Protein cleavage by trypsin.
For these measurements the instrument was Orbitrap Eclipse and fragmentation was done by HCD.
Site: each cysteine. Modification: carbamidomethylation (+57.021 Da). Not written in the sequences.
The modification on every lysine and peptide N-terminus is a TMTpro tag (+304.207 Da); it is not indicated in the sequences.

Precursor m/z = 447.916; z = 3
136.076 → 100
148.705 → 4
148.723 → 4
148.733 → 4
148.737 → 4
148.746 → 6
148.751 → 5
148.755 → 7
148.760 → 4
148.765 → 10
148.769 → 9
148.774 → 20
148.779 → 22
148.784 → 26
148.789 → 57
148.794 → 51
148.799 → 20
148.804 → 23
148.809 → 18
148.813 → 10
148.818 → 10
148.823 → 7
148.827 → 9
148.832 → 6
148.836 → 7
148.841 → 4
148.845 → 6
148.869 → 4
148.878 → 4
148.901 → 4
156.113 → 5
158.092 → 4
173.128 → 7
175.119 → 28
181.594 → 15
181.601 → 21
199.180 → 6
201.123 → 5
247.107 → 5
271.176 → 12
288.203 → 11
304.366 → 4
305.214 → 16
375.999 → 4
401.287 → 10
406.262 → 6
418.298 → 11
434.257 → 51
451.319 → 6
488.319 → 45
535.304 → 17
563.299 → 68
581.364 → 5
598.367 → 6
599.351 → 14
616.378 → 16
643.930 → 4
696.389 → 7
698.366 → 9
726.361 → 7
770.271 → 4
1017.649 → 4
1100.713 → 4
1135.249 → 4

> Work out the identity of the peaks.
136.076: imm Y
158.092: y1-NH3
173.128: int SL-CO
175.119: y1
201.123: int SL
271.176: y2-NH3
288.203: y2
305.214: tag ion
401.287: y3
406.262: a1
434.257: b1
488.319: y4
535.304: a2
563.299: b2
598.367: y5-H2O
599.351: y5-NH3
616.378: y5
698.366: a3
726.361: b3

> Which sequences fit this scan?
{"EEYQSLIR": 0.99}

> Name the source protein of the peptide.
Ubiquitin-fold modifier-conjugating enzyme 1 (Ufc1, Q9CR09), residues 34 to 41.

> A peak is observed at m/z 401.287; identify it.
m/z 401.287 represents y3, namely the last 3 residues (LIR), charge 1+.

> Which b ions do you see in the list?
b1, b2 and b3.

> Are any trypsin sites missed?
The peptide contains none.